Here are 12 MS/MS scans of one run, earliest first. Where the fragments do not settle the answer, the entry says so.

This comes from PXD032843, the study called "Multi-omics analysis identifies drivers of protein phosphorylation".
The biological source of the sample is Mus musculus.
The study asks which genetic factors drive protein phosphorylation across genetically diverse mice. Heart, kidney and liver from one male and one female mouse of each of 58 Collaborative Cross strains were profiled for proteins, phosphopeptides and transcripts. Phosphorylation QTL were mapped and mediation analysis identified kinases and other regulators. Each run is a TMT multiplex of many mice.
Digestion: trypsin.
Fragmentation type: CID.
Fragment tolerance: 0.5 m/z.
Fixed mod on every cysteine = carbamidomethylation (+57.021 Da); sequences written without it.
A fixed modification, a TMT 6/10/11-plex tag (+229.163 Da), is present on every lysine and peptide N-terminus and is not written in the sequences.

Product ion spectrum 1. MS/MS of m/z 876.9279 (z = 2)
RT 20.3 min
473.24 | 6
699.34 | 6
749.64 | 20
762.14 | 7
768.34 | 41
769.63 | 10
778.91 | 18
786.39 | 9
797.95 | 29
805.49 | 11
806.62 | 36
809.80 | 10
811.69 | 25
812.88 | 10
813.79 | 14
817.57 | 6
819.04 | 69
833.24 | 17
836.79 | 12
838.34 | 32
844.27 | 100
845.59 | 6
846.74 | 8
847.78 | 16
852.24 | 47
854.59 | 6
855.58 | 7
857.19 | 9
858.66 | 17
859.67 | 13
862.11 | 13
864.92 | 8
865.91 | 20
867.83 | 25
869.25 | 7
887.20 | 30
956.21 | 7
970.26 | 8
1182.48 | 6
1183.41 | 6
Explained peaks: b4 = 699.34; b5 +S = 786.39; y9-H3PO4 = 869.25; b5-H2O = 768.34; b5-NH3 = 769.63; a6 = 855.58; prec-H2O 2+ = 867.83
Suggested sequence: AERLSPPASS[Phospho]GSER
P(correct): 20%
Close rivals: AERLSPPAS[Phospho]SGSER (20%); AERLSPPASSGS[Phospho]ER (15%); AERLS[Phospho]PPASSGSER (5%)
Precursor neutral mass: 1751.841 Da

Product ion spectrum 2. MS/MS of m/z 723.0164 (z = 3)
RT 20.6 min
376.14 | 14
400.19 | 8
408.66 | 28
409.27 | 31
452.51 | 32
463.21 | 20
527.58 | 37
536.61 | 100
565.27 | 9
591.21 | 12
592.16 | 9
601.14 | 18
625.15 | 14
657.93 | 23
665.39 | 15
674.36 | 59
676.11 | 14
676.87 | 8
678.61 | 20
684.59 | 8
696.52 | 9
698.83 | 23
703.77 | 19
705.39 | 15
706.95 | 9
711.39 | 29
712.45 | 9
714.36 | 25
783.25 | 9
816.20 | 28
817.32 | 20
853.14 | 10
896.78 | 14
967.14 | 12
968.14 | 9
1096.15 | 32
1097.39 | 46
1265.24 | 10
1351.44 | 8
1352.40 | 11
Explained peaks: y1 +K = 376.14; y2 +S = 463.21; y3 +Q = 591.21; y5 +PQ = 816.20; y5 2+ = 408.66; y6 2+ +S = 452.51; y8 2+ +PA = 536.61; y9 2+ +E = 601.14; y10 2+ +E = 665.39; b7 = 967.14; b8 +E = 1096.15; b11 +PAS = 1351.44; b14 2+ +PQQ = 853.14; b15 2+ +S = 896.78; y11-H2O 2+ = 684.59; b11 2+ or b12-H3PO4 2+ = 676.11; b7 isotope = 968.14
Suggested sequence: ASS[Phospho]PEGEEPASPQQSK
P(correct): 80%
Close rivals: AS[Phospho]SPEGEEPASPQQSK (20%)
Precursor neutral mass: 2166.027 Da

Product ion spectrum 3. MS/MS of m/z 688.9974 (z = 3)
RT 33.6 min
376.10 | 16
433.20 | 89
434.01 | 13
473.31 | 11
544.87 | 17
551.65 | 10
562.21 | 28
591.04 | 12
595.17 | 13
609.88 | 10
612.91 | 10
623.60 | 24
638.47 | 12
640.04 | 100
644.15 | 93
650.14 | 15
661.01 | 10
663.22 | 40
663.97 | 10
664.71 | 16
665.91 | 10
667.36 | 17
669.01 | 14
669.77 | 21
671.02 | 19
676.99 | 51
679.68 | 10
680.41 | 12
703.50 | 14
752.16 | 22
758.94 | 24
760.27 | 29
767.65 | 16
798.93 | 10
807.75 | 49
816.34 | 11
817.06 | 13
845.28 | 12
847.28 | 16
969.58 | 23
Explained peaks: y1 +K = 376.10; y2 +G = 433.20; y3 +E = 562.21; y4 +T = 663.22; y9 2+ = 609.88; b6 = 760.27; b7 +S = 847.28; b13 2+ = 752.16; b15 2+ +EG = 845.28; y10-H2O 2+ = 644.15; b10-H3PO4 2+ = 544.87; b14-H3PO4 2+ = 767.65; b14-H2O 2+ = 807.75; y2 isotope = 434.01
Suggested sequence: ASATSLSGS[Phospho]DSETEGK
P(correct): 55%
Close rivals: ASATSLSGSDS[Phospho]ETEGK (15%); ASATSLS[Phospho]GSDSETEGK (5%)
Precursor neutral mass: 2063.970 Da

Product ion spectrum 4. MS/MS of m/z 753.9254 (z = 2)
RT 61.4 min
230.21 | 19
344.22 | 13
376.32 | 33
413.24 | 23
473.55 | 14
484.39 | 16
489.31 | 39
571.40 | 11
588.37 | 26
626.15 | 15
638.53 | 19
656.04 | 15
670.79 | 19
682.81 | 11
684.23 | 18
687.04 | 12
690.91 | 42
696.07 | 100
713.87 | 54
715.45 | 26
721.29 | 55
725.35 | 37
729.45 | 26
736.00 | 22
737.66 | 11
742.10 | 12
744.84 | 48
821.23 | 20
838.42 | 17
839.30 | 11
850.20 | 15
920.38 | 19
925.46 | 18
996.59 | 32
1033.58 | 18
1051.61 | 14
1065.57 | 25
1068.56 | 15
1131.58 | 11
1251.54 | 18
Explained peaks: y1 +K = 376.32; y2 +L = 489.31; y3 +V = 588.37; y4 +H = 725.35; y5 +L = 838.42; y6 +S = 925.46; y7 +A = 996.59; b1 +N = 344.22; b8 = 1131.58; y8-H3PO4 = 1065.57; b2-H3PO4 = 413.24; b3-H3PO4 = 484.39; b5-H3PO4 = 684.23; b6-H3PO4 = 821.23; b7-H3PO4 = 920.38; b8-H3PO4 = 1033.58; b4-H3PO4 or y3-NH3 = 571.40; prec-H2O 2+ = 744.84; y5 isotope = 839.30
Suggested sequence: NS[Phospho]ASLHVLK
P(correct): 98%
Mass error: -0.7 ppm | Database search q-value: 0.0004 | Precursor neutral mass: 1505.836 Da

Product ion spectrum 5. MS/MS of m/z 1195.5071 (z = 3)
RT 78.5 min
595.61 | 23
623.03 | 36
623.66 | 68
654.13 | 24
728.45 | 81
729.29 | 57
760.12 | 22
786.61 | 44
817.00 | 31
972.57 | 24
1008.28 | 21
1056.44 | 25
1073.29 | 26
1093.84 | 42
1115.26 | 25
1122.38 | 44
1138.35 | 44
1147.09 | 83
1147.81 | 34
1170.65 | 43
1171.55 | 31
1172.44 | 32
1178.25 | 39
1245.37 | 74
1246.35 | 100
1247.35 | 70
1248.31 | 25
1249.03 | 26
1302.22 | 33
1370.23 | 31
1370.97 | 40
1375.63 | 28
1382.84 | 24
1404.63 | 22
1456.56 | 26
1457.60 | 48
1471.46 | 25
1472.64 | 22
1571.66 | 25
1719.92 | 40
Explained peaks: y3 +YDK = 654.13; y8 = 1245.37; y10 2+ +PL = 728.45; y14 2+ = 972.57; y17 2+ +GNA = 1093.84; b6 = 760.12; b12 = 1456.56; b20 2+ = 1170.65; y24-H3PO4 2+ = 1471.46; b10-H3PO4 = 1172.44; b24-H2O 2+ = 1375.63; y15 2+ or b17 2+ = 1008.28
Suggested sequence: GDSGVDTQNS[Phospho]EGNADEEDPLGPNCYYDK
P(correct): 35%
Close rivals: GDSGVDT[Phospho]QNSEGNADEEDPLGPNCYYDK (30%); GDS[Phospho]GVDTQNSEGNADEEDPLGPNCYYDK (25%)
Precursor neutral mass: 3583.499 Da

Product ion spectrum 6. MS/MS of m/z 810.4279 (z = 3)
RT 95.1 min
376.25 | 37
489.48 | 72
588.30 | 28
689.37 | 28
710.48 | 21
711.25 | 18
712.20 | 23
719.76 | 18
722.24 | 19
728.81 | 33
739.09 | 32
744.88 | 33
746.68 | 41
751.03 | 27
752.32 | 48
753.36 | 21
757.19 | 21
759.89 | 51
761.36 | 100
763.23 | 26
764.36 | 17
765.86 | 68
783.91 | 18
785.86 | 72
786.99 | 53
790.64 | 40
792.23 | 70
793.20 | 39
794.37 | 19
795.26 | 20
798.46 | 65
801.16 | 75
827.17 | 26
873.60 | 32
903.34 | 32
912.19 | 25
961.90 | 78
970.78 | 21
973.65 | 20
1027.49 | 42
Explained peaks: y1 +K = 376.25; y2 +L = 489.48; y3 +V = 588.30; y4 +T = 689.37; y12 2+ = 785.86; b16 2+ = 970.78; b17 2+ +L = 1027.49
Suggested sequence: SSLRGEAENATEVS[Phospho]TVLK
P(correct): 65%
Close rivals: SSLRGEAENAT[Phospho]EVSTVLK (15%); SSLRGEAENATEVST[Phospho]VLK (5%)
Precursor neutral mass: 2428.262 Da

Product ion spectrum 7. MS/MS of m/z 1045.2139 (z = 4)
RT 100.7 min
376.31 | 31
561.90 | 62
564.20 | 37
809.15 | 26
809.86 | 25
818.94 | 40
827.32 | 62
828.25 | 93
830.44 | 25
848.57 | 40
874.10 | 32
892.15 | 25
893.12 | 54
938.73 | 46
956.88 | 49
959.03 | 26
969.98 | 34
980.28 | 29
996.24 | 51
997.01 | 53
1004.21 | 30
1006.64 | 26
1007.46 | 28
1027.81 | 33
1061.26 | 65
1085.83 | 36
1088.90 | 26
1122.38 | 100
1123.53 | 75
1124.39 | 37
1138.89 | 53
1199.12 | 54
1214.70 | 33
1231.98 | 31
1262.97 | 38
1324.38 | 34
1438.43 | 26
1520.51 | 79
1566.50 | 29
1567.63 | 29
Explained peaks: y1 +K = 376.31; y3 +ST = 564.20; y6 +TCL = 938.73; y8 +PS = 1122.38; y8 2+ = 561.90; y13 2+ = 827.32; y14 2+ +E = 892.15; y17 2+ +EEE = 1085.83; b10 = 1438.43; b12 +GA = 1566.50; b20 2+ = 1262.97; y7-H2O = 1007.46; b12 isotope = 1567.63
Suggested sequence: EEPLS[Phospho]EEEADGAELEAEEEEPM[Oxidation]DTAPSTCLSTK
P(correct): 90%
Mass error: +5.0 ppm | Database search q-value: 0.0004 | Precursor neutral mass: 4176.826 Da

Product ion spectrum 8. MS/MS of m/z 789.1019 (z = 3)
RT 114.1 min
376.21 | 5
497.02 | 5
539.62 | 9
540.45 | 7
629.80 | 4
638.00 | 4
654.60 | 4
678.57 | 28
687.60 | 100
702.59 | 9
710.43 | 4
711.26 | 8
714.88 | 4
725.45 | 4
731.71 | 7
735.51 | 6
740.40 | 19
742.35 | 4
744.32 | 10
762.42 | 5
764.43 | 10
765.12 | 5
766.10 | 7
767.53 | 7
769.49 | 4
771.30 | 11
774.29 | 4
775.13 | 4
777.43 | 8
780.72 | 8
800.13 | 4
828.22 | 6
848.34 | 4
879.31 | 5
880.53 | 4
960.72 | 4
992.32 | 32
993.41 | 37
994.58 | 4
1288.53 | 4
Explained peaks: y1 +K = 376.21; y7 2+ = 539.62; y10 2+ +PPT = 687.60; y11 2+ +L = 744.32; b5 = 711.26; b7 +PA = 879.31; b8 +L = 992.32; y9-H2O 2+ = 629.80; y10-H2O 2+ or y10-NH3 2+ = 678.57
Suggested sequence: EIPAAPALPPTPTPT[Phospho]PEK
P(correct): 70%
Close rivals: EIPAAPALPPTPT[Phospho]PTPEK (15%)
Precursor neutral mass: 2364.284 Da

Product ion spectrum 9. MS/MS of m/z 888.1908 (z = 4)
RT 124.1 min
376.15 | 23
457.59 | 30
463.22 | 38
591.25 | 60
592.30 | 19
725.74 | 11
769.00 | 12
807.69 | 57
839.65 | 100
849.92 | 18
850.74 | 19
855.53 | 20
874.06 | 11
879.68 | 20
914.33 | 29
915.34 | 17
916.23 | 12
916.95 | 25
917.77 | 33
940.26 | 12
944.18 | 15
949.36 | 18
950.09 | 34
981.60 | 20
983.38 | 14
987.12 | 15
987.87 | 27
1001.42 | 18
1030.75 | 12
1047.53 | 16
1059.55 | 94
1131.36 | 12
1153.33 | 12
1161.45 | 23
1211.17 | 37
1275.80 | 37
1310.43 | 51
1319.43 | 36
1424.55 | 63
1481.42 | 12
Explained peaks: y1 +K = 376.15; y2 +S = 463.22; y3 +Q = 591.25; y6 +PLL = 914.33; y6 2+ = 457.59; y7 +S = 1001.42; b6 = 940.26; b14 2+ = 916.95; b19-H3PO4 2+ or b18 2+ = 1161.45; y3 isotope = 592.30; y6 isotope = 915.34
Suggested sequence: GHTQTWPDTSS[Phospho]PEVMQTQVESPLLQSK
P(correct): 55%
Close rivals: GHTQTWPDTS[Phospho]SPEVMQTQVESPLLQSK (15%); GHTQTWPDT[Phospho]SSPEVMQTQVESPLLQSK (5%); GHTQTWPDTSSPEVMQTQVES[Phospho]PLLQSK (5%)
Precursor neutral mass: 3548.734 Da

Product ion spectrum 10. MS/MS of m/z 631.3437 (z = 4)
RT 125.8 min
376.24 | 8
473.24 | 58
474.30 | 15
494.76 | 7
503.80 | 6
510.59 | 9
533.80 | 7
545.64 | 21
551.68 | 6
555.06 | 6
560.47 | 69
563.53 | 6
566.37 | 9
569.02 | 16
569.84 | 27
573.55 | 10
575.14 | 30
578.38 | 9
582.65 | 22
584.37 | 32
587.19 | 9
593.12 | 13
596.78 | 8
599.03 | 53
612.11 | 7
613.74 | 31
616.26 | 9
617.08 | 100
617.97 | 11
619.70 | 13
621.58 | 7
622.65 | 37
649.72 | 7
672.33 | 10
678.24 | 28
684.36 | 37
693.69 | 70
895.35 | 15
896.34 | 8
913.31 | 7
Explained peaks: y1 +K = 376.24; y2 +P = 473.24; y11 2+ = 693.69; b3 +ASS[Phospho] = 555.06; b10-H3PO4 2+ = 569.02; a7 = 895.35; y2 isotope = 474.30
Suggested sequence: ASS[Phospho]PPSSTIPSTSLQLSVPK
P(correct): 30%
Close rivals: ASSPPSSTIPSTSLQLS[Phospho]VPK (5%); AS[Phospho]SPPSSTIPSTSLQLSVPK (5%); ASSPPSS[Phospho]TIPSTSLQLSVPK (5%)
Precursor neutral mass: 2521.346 Da

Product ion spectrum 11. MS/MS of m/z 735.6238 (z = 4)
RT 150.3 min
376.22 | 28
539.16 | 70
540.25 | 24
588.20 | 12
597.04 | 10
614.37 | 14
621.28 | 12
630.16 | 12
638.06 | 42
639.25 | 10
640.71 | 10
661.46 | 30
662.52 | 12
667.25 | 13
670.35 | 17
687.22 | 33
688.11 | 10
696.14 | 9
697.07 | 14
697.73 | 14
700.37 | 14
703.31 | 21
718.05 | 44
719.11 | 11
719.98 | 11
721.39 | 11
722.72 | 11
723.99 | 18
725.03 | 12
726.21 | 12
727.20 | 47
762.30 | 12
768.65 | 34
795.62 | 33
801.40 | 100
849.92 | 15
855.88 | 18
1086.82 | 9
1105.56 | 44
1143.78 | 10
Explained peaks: y1 +K = 376.22; y2 +Y = 539.16; y3 +V = 638.06; y12 2+ = 801.40; b3 +S[Phospho]VT = 597.04; b10 2+ = 670.35; b12-H2O 2+ = 768.65; y3-NH3 or b10-H3PO4 2+ = 621.28; y2 isotope = 540.25; y3 isotope = 639.25
Suggested sequence: S[Phospho]VTELNGDTITNTM[Oxidation]TLGDIVYK
P(correct): 50%
Close rivals: SVT[Phospho]ELNGDTITNTM[Oxidation]TLGDIVYK (30%); SVTELNGDT[Phospho]ITNTM[Oxidation]TLGDIVYK (5%)
Precursor neutral mass: 2938.466 Da

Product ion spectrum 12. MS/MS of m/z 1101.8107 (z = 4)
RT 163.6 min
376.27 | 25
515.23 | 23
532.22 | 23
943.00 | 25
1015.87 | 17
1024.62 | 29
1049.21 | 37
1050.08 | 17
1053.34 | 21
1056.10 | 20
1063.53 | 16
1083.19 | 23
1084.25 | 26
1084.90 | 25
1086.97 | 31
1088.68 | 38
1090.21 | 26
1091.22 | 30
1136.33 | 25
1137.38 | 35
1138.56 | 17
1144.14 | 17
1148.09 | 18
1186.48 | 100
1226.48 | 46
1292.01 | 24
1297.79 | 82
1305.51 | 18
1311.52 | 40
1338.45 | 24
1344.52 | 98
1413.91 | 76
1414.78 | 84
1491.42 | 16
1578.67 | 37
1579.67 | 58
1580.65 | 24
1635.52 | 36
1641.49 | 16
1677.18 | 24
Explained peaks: y1 +K = 376.27; y3 +GV = 532.22; y8 = 1053.34; y11 +TLA = 1338.45; y29 3+ = 1090.21; b8 = 1049.21; b9 +S = 1136.33; b13 = 1578.67; b3 or y3-NH3 = 515.23; y25 3+ or y26-H3PO4 3+ = 943.00; y25 2+ or y26-H3PO4 2+ = 1413.91; b8 isotope = 1050.08
Suggested sequence: GIDPPQVLSPDMVPPSERGT[Phospho]PIPDSSSTLASGEFTGVK
P(correct): 10%
Close rivals: GIDPPQVLSPDMVPPSERGTPIPDSSSTLAS[Phospho]GEFTGVK (10%); GIDPPQVLSPDMVPPSERGTPIPDSSS[Phospho]TLASGEFTGVK (10%); GIDPPQVLSPDMVPPSERGTPIPDS[Phospho]SSTLASGEFTGVK (10%)
Precursor neutral mass: 4403.214 Da